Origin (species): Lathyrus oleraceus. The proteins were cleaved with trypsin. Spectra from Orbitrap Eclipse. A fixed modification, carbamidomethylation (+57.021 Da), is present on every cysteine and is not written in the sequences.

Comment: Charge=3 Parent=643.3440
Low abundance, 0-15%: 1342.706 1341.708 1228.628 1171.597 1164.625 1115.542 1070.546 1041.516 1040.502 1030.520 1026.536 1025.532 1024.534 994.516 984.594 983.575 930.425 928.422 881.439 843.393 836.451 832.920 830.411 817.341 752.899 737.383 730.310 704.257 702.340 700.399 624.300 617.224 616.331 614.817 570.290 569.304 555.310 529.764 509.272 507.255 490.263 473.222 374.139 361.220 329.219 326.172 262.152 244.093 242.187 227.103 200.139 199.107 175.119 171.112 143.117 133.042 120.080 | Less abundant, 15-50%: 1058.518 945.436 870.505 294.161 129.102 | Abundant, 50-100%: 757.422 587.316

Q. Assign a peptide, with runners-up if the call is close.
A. KISPEM[+15.9949]QDLIGLPEVSR, 99%

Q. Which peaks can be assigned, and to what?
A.
  143.117 internal IG-28
  171.112 internal IG
  175.119 y1
  199.107 internal PE-28
  227.103 internal PE
  242.187 b2
  244.093 internal QD
  262.152 y2
  294.161 y5^2
  326.172 internal PEV
  329.219 b3
  361.220 y3
  374.139 internal PEM[+15.9949]
  473.222 b8^2
  490.263 y4
  529.764 b9^2
  555.310 b5
  569.304 y5-18
  570.290 y5-17
  587.316 y5
  614.817 b11^2
  617.224 internal PEM[+15.9949]QD
  700.399 y6
  730.310 internal PEM[+15.9949]QDL
  757.422 y7
  830.411 b7
  870.505 y8
  881.439 b8-64
  945.436 b8
  994.516 b9-64
  1030.520 a9
  1040.502 b9-18
  1058.518 b9
  1164.625 b11-64
  1171.597 b10
  1228.628 b11
  1341.708 b12
  1342.706 b12 isotope